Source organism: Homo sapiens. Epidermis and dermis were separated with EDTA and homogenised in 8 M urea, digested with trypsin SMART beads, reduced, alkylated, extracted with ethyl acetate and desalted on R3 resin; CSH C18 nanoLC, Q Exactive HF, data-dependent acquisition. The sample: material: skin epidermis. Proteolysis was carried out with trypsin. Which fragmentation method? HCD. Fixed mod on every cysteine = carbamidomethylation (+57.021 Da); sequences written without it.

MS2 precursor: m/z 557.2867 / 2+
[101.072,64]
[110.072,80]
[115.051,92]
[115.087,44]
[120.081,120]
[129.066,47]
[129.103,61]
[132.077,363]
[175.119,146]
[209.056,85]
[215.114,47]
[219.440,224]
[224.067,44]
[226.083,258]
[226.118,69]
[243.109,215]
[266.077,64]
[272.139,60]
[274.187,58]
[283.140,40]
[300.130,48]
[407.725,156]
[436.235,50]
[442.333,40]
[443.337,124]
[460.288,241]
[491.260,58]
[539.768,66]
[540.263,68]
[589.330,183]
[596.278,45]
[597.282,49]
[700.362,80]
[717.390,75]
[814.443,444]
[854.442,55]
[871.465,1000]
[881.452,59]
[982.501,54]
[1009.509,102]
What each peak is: 101.072 (imm(Q)); 175.119 (y1); 215.114 (a2); 226.083 (b2-NH3); 226.118 (int PQ); 243.109 (b2); 274.187 (y2); 283.140 (int QGP); 300.130 (b3); 407.725 (y7++); 436.235 (y8++); 460.288 (y4); 491.260 (y9-H2O++); 589.330 (y5); 700.362 (y6-NH3); 717.390 (y6); 814.443 (y7); 854.442 (y8-NH3); 871.465 (y8); 982.501 (y9-NH3)
Rank 1: NQGPQESVVR - firm
Modifications: none | Formula: C45H76N16O17 | Theoretical neutral mass: 1112.5574 Da